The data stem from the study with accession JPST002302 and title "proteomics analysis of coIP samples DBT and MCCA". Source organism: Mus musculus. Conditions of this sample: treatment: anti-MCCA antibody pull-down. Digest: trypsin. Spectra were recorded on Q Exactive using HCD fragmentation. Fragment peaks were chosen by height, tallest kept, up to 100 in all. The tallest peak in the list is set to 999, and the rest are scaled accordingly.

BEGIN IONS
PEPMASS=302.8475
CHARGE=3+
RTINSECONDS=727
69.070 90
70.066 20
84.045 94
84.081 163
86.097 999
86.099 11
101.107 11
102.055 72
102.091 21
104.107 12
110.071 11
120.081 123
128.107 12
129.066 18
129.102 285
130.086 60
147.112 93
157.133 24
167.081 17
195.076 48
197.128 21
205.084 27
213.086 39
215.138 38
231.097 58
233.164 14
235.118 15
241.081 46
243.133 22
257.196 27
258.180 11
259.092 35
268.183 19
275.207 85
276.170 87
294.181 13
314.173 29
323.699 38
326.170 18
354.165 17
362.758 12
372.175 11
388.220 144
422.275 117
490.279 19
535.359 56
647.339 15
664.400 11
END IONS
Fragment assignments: 147.112 (y1), 275.207 (y2), 422.275 (y3), 535.359 (y4), 268.183 (y4++), 664.400 (y5), 243.133 (b2), 372.175 (b3), 129.102 (y1-H2O), 130.086 (y1-NH3), 257.196 (y2-H2O), 258.180 (y2-NH3), 323.699 (y5-H2O++), 388.220 (y6-H2O++), 354.165 (b3-H2O), 215.138 (a2), 231.097 (internal EE-CO), 241.081 (internal EE-H2O), 259.092 (internal EE), 276.170 (internal FK), 84.045 (immonium E-H2O), 84.081 (immonium K-NH3), 86.097 (immonium L/I), 101.107 (immonium K), 102.055 (immonium E), 120.081 (immonium F)
Match: IEEIFKK - high
Modifications: none
Error: -1.7 ppm
Bond coverage: 5 of 6
Protein match: Creatine kinase M-type (Ckm, P07310)
Species: Mus musculus